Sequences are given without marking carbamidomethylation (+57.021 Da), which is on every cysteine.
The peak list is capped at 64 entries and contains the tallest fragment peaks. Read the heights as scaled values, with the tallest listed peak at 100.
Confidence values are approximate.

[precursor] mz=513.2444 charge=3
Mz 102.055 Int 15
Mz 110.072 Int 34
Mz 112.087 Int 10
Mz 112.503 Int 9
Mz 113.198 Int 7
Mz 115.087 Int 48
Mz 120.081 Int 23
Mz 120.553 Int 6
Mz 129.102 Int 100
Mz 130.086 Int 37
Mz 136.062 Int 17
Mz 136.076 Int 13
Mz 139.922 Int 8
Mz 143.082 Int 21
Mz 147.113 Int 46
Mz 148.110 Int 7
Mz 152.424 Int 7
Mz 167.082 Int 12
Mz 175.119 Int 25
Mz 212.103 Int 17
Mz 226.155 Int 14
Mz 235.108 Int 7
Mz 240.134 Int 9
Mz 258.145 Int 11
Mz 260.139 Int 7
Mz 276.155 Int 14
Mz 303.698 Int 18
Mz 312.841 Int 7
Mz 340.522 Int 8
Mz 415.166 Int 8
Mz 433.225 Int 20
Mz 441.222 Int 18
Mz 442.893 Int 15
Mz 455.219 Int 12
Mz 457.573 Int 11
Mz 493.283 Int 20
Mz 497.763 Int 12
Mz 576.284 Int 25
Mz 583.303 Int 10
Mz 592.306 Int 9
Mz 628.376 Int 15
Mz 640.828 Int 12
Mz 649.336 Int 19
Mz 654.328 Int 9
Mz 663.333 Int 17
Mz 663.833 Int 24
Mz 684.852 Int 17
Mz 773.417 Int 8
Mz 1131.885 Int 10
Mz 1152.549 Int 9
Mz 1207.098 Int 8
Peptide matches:
- AAS[Phospho]QDHVRGFLEK	99%
Mods: phosphorylation on S3
Calculated monoisotopic mass: 1536.7086 Da
Matched intensity: 54%
Bonds covered: 4 of 12
Protein: Nitric oxide synthase-interacting protein (NOSIP, Q9Y314)
Residues whose order the peaks leave open: S3-D5, H6-L11
Ion assignments: 129.102 = y1-H2O; 115.087 = a2; 147.113 = y1; 130.086 = y1-NH3; 110.072 = immonium H; 576.284 = y5-NH3; 120.081 = immonium F; 143.082 = b2; 493.283 = y8++; 649.336 = y11-H3PO4++; 212.103 = b3-H3PO4; 684.852 = y12-H3PO4++; 102.055 = immonium E; 276.155 = y2; 258.145 = y2-H2O; 112.087 = immonium R-NH3; 260.139 = y4-NH3++

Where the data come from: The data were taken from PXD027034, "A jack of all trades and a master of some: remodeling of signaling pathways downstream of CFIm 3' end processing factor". The sample is from Homo sapiens. Experimental condition: material: cultured cells (cell line). For these measurements the instrument was Q Exactive HF.